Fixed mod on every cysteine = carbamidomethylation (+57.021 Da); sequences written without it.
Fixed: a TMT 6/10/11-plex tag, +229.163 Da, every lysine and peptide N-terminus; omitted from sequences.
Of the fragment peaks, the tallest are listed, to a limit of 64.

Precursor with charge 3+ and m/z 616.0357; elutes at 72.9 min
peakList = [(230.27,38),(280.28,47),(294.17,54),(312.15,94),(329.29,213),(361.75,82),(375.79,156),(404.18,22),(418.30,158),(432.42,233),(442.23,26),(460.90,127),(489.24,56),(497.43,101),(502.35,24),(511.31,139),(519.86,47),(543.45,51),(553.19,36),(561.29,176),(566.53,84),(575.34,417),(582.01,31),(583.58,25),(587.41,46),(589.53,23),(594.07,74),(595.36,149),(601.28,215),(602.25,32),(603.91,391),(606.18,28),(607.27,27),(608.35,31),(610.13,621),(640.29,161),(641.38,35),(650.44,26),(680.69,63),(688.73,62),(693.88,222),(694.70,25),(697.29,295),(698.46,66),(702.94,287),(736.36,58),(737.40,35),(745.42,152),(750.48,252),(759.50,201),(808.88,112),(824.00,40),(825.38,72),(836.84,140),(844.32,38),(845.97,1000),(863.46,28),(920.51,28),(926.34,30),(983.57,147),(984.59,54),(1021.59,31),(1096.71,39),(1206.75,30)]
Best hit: KYLGTQGPTIPGR (0.99)
Modifications: only the fixed ones; Monoisotopic mass: 1845.0878 Da; Mass error: -1.4 ppm; Explained intensity: 61%; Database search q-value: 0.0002; Observed mass: 1845.085 Da
Matched peaks:
329.29  y3
442.23  y4
543.45  y5
640.29  y6
697.29  y7
825.38  y8
983.57  y10
1096.71  y11
587.41  b1
294.17  b1 2+
750.48  b2
375.79  b2 2+
863.46  b3
432.42  b3 2+
920.51  b4
460.90  b4 2+
1021.59  b5
511.31  b5 2+
575.34  b6 2+
1206.75  b7
603.91  b7 2+
702.94  b9 2+
759.50  b10 2+
836.84  b12 2+
566.53  b6-H2O 2+
693.88  b9-H2O 2+
595.36  b7-NH3 2+ or b7-H2O 2+
610.13  precursor-H2O 3+
641.38  y6 M+1
698.46  y7 M+1
984.59  y10 M+1

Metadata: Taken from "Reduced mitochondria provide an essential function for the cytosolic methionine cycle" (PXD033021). Biological source: Paratrimastix pyriformis. Differential centrifugation fractions (9 pellets plus cytosol); SP3 trypsin digestion; TMT10plex labelling; pooled and high-pH reversed-phase fractionated into 8 fractions; nanoLC on 50 cm EASY-Spray column, Orbitrap Fusion SPS-MS3. Sample details: material: cells; tmt channels: differential centrifugation subcellular fractions (LOPIT). Proteins were subjected to digestion with trypsin. MS2 spectra: CID, acquired on Orbitrap Fusion. Fragment masses are of low resolution, good to about 0.5 m/z.